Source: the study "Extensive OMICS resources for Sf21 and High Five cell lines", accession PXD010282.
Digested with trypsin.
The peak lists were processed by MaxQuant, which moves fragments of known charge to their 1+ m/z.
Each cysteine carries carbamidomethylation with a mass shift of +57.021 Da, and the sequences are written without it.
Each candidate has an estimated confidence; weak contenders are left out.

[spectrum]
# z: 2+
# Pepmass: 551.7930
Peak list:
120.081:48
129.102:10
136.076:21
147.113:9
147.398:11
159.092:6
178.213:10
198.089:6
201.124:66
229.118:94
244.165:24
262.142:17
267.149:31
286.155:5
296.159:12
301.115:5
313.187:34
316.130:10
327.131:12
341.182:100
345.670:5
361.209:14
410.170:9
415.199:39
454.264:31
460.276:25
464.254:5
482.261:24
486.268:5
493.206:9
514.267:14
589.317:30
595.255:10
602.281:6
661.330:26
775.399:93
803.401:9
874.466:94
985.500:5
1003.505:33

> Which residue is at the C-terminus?
Lysine, symbol K.

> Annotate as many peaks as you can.
147.113 y1 +K | 262.142 y2 +D | 361.209 y3 +V | 460.276 y4 +V | 589.317 y5 +E | 775.399 y6 +W | 874.466 y7 +V | 1003.505 y8 +E | 229.118 b2 +VE | 514.267 b4 +VW | 129.102 y1-H2O | 286.155 y5-H2O(2+) | 985.500 y8-H2O | 201.124 a2 | 486.268 a4 | 316.130 WE internal | 415.199 EVW internal | 159.092 imm W

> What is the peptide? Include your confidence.
1) VEVWEVVDK	very strong

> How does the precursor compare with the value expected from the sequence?
Calculation gives m/z 551.7926, hence an error of +0.7 ppm.